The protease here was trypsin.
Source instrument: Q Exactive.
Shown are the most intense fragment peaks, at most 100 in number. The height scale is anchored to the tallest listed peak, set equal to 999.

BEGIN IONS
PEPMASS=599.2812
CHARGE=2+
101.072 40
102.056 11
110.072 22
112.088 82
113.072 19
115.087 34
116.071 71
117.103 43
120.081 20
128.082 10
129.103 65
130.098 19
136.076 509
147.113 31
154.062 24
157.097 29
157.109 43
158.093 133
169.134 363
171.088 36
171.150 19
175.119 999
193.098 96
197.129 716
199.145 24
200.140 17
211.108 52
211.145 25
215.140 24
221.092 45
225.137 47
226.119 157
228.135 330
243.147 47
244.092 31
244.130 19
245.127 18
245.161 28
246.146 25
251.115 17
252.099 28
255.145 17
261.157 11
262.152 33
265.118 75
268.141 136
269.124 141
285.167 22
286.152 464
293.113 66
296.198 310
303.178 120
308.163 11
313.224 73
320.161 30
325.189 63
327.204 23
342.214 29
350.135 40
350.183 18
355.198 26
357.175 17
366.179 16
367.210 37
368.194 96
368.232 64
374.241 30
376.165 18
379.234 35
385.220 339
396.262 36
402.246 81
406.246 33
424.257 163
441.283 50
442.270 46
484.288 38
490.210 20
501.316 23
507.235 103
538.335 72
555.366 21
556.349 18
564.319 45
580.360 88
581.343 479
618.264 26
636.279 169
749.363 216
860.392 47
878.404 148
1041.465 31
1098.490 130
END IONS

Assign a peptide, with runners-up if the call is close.
VGYEIENMSR
Estimated confidence: high
Also possible: none

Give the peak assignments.
175.119 (y1); 136.076 (immonium Y); 749.363 (y6); 636.279 (y5); 878.404 (y7); 158.093 (y1-NH3); 1098.490 (y9); 507.235 (y4); 112.088 (immonium R-NH3); 129.103 (a2); 860.392 (y7-H2O); 157.109 (y1-H2O); 350.135 (internal GYE); 262.152 (y2); 1041.465 (y8); 320.161 (b3); 157.097 (b2); 618.264 (y5-H2O); 490.210 (y4-NH3); 376.165 (y3-NH3); 245.127 (y2-NH3); 357.175 (internal IEN); 366.179 (y6-H2O²⁺); 102.056 (immonium E)